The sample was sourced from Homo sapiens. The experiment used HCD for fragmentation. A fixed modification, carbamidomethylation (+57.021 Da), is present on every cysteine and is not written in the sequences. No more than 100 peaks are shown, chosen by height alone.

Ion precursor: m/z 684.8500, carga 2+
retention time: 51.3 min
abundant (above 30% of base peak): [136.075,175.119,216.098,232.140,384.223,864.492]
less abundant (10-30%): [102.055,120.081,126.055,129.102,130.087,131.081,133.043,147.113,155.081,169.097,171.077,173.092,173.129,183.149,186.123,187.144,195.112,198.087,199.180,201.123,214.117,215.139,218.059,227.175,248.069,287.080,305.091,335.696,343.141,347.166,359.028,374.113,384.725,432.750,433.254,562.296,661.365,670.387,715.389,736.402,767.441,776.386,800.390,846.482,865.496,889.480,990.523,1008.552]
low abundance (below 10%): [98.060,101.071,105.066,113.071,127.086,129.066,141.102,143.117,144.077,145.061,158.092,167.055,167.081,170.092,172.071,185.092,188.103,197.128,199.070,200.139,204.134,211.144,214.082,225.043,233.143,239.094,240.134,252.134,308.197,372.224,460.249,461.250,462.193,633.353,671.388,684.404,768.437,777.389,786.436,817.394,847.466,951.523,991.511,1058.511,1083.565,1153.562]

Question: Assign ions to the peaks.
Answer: y1+ at 175.119, y2+ at 232.140, y3+ at 347.166, y4+ at 460.249, y6+ at 670.387, y6++ at 335.696, y7+ at 767.441, y7++ at 384.223, y8+ at 864.492, y8++ at 432.750, y9+ at 951.523, y10+ at 1008.552, b2+ at 201.123, y1-NH3+ at 158.092, y8-NH3+ at 847.466, y10-NH3+ at 991.511, b3-H2O+ at 343.141, a2+ at 173.129, int(SCG-H2O) at 287.080, int(SCG) at 305.091, int(PPI) at 308.197, immonium C(cam) at 133.043, y2+ isotope at 233.143, y7++ isotope at 384.725, y8++ isotope at 433.254, y6+ isotope at 671.388, y8+ isotope at 865.496

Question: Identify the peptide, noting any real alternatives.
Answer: {"ISCGSPPPILN(+0.98)GR": "99%"}

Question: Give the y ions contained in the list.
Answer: y1, y2, y3, y4, y6, y7, y8, y9 and y10.

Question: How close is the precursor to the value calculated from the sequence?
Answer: m/z (calc) = 684.8506; error = -0.9 ppm.

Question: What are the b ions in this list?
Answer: b2.

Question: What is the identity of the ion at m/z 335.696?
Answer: Peak m/z 335.696 -> y6++: the last 6 residues (PILNGR), charge 2+.